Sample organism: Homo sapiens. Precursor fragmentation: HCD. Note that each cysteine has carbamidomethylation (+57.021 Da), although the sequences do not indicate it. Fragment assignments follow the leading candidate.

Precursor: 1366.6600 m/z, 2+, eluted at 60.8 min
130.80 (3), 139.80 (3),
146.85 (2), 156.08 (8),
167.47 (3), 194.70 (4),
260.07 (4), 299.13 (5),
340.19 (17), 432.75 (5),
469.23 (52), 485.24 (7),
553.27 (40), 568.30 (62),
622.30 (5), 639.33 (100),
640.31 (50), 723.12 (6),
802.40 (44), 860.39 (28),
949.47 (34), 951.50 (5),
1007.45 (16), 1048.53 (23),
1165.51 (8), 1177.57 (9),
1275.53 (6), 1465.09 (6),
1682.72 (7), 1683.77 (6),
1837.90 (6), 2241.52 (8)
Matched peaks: [(156.08, "y(1)"), (553.27, "y(5)"), (640.31, "y(6)"), (860.39, "y(8)"), (1007.45, "y(9)"), (1165.51, "y(11)"), (1683.77, "y(15)"), (622.30, "y(6)-H2O"), (299.13, "PSN internal")]
ID: IVGAEVAYFVEFLQ[Deamidated]SAFGYSPSNVH
Confidence: probable
Error: -4.2 ppm
Share of listed intensity explained: 28%
Protein's organism: Homo sapiens
Measured neutral mass: 2731.305 Da
Order taken from the database: I1-V10, E11-Q14, S15-A16, G18-Y19, P21-V24